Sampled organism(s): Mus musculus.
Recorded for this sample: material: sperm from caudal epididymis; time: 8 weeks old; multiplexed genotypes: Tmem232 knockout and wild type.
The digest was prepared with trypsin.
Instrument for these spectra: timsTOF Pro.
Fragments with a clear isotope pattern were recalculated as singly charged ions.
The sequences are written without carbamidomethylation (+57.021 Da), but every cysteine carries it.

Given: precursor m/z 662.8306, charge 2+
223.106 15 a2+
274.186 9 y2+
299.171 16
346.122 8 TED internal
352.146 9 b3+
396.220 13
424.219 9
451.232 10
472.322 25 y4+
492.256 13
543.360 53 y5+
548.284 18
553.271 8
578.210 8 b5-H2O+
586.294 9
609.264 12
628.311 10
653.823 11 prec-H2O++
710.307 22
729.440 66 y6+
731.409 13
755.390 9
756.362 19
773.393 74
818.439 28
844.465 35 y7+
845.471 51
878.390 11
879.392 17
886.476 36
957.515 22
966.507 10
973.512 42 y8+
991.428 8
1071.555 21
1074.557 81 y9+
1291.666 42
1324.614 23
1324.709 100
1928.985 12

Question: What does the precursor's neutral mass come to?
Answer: Taking the proton mass 1.00728 off the m/z and then multiplying by 2 gives 1323.647 Da.

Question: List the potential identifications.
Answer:
- SYTEDWAVVVR (prob. 99%)

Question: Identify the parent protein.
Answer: Dedicator of cytokinesis protein 7 (Dock7, Q8R1A4), residues 119 to 129.